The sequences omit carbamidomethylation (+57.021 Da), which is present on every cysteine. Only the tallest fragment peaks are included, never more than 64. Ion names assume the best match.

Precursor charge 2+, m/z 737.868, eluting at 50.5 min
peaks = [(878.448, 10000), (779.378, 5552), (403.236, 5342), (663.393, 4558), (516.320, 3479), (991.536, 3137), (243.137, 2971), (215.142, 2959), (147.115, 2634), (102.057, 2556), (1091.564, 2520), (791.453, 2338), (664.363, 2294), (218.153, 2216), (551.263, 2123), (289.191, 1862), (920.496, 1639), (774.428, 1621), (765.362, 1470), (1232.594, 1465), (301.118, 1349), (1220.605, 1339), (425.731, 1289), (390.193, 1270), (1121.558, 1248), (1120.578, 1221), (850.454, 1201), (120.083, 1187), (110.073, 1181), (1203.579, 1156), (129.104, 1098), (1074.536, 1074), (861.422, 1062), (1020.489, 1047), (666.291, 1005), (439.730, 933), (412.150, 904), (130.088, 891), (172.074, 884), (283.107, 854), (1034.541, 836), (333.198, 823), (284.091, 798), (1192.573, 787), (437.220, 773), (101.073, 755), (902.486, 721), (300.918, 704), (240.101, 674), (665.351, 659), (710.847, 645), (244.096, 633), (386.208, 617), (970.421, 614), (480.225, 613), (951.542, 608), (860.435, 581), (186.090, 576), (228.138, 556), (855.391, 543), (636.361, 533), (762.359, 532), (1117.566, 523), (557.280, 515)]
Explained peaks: 147.115 y_1 | 333.198 y_2 | 1117.566 y_10 | 1232.594 y_11 | 243.137 b_2 | 129.104 y_1-H2O | 130.088 y_1-NH3 | 215.142 a_2 | 102.057 imm(E)
Proposed sequence: LEDGDEEAVALWK (90%)
Elemental formula: C65H99N15O24
Share of listed intensity explained: 16%
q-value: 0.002
Protein match: Arginine--tRNA ligase (argS, A0AAW9K761)
Position in protein: 218-230
Organism: Carnobacterium maltaromaticum
Observed mass: 1473.721 Da
Order not shown by the fragments: L1-E2, G4-L11
Further peaks fit a co-eluting peptide: LGEHNIDVLEGNEQFINAAK, charge 3, m/z 737.72; its peaks: 218.153 y_2 | 289.191 y_3 | 403.236 y_4 | 437.220 b_4 | 516.320 y_5 | 551.263 b_5 | 663.393 y_6 | 779.378 b_7 | 791.453 y_7 | 878.448 b_8 | 920.496 y_8 | 991.536 b_9 | 1034.541 y_9 | 1091.564 y_10 | 1120.578 b_10 | 1220.605 y_11

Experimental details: Conditions of this sample: material: bacterial cells; medium: meat simulation medium; time: exponential growth phase. Enzyme: trypsin. Instrument and fragmentation method: Q Exactive HF-X, HCD.